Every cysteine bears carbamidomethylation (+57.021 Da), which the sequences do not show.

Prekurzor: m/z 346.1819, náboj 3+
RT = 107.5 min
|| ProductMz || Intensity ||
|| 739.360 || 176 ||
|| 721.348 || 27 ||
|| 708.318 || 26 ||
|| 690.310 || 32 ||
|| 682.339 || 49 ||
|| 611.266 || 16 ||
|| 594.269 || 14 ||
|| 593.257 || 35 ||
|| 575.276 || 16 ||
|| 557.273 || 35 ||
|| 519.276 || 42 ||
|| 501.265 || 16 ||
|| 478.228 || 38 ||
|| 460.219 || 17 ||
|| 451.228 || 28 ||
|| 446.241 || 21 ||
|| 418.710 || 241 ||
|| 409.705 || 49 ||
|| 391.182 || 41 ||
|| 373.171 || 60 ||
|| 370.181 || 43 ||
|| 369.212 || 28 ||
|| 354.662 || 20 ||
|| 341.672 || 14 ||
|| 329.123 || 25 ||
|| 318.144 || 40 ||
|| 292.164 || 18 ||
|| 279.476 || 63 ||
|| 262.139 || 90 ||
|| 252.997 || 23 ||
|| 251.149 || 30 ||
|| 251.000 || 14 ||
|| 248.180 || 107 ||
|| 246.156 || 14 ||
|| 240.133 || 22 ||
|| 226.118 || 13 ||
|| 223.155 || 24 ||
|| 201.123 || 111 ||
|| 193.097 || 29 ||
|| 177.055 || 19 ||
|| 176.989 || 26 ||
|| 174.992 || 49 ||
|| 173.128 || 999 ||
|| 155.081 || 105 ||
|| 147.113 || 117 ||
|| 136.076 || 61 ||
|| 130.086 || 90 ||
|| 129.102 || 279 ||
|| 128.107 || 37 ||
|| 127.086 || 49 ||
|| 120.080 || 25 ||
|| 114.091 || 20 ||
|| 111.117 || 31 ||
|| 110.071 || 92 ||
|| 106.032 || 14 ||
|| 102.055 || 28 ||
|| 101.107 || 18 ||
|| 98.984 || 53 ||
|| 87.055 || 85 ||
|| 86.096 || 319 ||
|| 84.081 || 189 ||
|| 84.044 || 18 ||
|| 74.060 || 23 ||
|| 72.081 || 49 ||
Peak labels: 147.113 y1; 74.060 y1^2+; 262.139 y2; 391.182 y3; 519.276 y4; 682.339 y5; 341.672 y5^2+; 739.360 y6; 370.181 y6^2+; 418.710 y7^2+; 279.476 y7^3+; 201.123 b2; 129.102 y1-H2O; 130.086 y1-NH3; 373.171 y3-H2O; 501.265 y4-H2O; 721.348 y6-H2O; 409.705 y7-H2O^2+; 173.128 a2; 127.086 internal PG-CO; 155.081 internal PG; 292.164 internal YK; 318.144 internal PGY; 446.241 internal PGYK; 478.228 internal GYKE; 690.310 internal PGYKED; 84.044 Imm-E-H2O; 84.081 Imm-K-NH3; 86.096 Imm-L/I; 101.107 Imm-K; 102.055 Imm-E; 136.076 Imm-Y
Sequences that fit:
* SLPGYKEDK	0.99
PTMs: none
Formula: C46H73N11O16
Calculated mass: 1035.5237 Da
Error: +0.2 ppm
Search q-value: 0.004
Species: Helicobacter pylori

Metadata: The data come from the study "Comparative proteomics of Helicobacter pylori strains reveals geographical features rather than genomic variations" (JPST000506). The sample: organism: Helicobacter pylori. Proteolysis was carried out with trypsin.